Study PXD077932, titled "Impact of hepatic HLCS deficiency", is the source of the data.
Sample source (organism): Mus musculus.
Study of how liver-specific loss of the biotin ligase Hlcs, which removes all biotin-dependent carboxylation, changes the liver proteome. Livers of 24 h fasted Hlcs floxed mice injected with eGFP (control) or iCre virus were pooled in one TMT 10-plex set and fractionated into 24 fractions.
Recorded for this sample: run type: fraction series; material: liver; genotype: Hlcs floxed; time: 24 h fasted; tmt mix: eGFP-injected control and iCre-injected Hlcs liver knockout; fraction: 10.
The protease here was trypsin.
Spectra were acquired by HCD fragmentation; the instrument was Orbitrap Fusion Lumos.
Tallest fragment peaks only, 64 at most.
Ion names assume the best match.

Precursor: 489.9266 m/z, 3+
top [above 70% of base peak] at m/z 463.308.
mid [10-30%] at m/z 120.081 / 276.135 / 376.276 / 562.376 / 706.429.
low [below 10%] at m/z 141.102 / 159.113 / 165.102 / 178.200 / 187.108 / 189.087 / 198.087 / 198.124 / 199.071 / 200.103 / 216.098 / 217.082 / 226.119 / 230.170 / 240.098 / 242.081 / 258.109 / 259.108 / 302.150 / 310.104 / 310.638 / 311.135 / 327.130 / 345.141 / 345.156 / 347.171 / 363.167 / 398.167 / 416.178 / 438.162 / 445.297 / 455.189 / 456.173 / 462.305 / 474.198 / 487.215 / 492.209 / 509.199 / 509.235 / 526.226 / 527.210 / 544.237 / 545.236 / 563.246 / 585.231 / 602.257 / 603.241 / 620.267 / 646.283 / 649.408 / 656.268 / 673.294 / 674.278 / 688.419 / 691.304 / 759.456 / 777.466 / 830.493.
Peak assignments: 376.276 = y_1 +K[+229.1629], 463.308 = y_2 +S, 562.376 = y_3 +V, 649.408 = y_4 +S, 706.429 = y_5 +G, 777.466 = y_6 +A, 276.135 = b_2 +FQ, 363.167 = b_3 +S, 492.209 = b_4 +E, 620.267 = b_5 +Q, 691.304 = b_6 +A, 445.297 = y_2-H2O, 688.419 = y_5-H2O, 759.456 = y_6-H2O, 830.493 = y_7-H2O, 259.108 = b_2-NH3, 345.156 = b_3-H2O, 474.198 = b_4-H2O, 602.257 = b_5-H2O, 603.241 = b_5-NH3, 673.294 = b_6-H2O, 674.278 = b_6-NH3, 159.113 = int(SV-CO), 187.108 = int(SV), 189.087 = int(SE-CO), 198.087 = int(QS-H2O), 199.071 = int(SE-H2O), 200.103 = int(QA), 216.098 = int(QS), 217.082 = int(SE), 240.098 = int(EQ-H2O), 258.109 = int(EQ), 327.130 = int(QSE-H2O), 345.141 = int(QSE), 416.178 = int(SEQA), 120.081 = Imm-F, 230.170 = intact tag
Ranked matches: {"FQSEQAAGSVSK[+229.1629]": "99%"}
Cleavages seen: 10 of 11; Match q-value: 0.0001; Protein: Mitochondrial fission 1 protein (Fis1, Q9CQ92); Precursor neutral mass: 1466.758 Da; Order not shown by the fragments: F1-Q2